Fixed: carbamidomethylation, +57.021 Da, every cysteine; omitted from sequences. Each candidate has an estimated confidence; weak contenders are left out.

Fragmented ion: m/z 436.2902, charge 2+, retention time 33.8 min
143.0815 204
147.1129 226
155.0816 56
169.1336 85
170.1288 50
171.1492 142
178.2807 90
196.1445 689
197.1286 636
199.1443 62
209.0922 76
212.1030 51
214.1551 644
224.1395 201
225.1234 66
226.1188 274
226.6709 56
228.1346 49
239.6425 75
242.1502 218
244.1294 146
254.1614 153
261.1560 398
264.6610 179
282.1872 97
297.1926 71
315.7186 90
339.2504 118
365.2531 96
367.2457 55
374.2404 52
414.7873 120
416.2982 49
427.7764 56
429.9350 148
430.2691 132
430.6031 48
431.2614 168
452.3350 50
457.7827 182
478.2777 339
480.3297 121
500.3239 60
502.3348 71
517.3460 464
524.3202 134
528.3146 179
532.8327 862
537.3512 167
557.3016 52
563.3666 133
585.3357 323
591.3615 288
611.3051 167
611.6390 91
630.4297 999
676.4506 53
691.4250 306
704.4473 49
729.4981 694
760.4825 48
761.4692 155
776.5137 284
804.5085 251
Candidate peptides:
- (+43.01)-VVITRLK	80%
Measured neutral mass: 870.566 Da
Ions assigned: 147.1129 (y1), 416.2982 (y3), 517.3460 (y4), 630.4297 (y5), 315.7186 (y5^2+), 729.4981 (y6), 365.2531 (y6^2+), 143.0815 (b1), 242.1502 (b2), 500.3239 (y4-NH3), 224.1395 (b2-H2O), 214.1551 (a2), 427.7764 (p-NH3^2+)

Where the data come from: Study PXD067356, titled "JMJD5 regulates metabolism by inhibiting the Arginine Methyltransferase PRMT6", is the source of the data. Organisms in this study: Homo sapiens and Mus musculus. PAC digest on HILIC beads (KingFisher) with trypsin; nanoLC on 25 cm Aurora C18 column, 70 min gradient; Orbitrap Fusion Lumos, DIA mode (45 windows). For digestion, trypsin was used. The instrument was Orbitrap Fusion Lumos, and the fragmentation method was HCD.